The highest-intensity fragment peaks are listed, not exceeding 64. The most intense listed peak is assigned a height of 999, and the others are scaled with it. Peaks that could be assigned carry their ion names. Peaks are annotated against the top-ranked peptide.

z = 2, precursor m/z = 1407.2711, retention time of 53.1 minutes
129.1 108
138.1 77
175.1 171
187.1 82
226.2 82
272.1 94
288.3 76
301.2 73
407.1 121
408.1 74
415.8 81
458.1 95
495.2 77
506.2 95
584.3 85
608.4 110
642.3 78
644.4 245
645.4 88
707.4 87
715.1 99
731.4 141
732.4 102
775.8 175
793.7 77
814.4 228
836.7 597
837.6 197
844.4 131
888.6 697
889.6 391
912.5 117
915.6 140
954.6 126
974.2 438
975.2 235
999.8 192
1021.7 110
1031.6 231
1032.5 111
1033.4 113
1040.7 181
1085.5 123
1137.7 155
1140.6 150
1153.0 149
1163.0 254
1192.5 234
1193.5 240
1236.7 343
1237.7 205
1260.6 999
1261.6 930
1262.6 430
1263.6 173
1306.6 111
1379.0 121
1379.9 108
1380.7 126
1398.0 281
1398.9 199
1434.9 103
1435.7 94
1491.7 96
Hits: no reliable match

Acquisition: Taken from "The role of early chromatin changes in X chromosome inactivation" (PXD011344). The specimen is from Mus musculus. The study examines the order of chromatin and transcription changes during X chromosome loss of activity, induced by doxycycline-driven Xist expression in female mouse embryonic stem cells. To find HDAC3 interaction partners, anti-FLAG immunoprecipitations from endogenously 3xFLAG-tagged HDAC3 cells were compared with untagged parental cells by label-free mass spectrometry, in five replicates each. The sample: strain: TX1072 female embryonic stem cell line or derived clone; material: embryonic stem cell nuclear extract; extract: anti-FLAG immunoprecipitation, on-bead digest. enzyme=trypsin. Peptides were fragmented with HCD and the spectra were recorded on Orbitrap Fusion. Fragments were measured at unit resolution, so match them within 0.5 m/z.